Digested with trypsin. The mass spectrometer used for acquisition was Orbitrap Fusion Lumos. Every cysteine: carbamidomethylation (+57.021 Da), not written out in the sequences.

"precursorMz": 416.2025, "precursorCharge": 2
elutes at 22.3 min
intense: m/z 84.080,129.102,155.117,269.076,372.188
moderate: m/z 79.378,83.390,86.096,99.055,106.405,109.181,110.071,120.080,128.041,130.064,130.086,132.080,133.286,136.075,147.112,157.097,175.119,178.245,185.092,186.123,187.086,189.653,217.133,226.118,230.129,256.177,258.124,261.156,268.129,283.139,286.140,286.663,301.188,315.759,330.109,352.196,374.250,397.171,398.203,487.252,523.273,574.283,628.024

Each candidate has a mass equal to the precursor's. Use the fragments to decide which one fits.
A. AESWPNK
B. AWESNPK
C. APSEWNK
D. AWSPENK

Answer D: AWSPENK. Matched b and y ion counts: 2 for A, 3 for B, 2 for C and 5 for D.

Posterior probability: 95%
Peak labels:
mz,ion
147.112,y1
261.156,y2
487.252,y4
574.283,y5
258.124,b2
129.102,y1-H2O
130.086,y1-NH3
372.188,y3-H2O
230.129,a2
84.080,Imm-K-NH3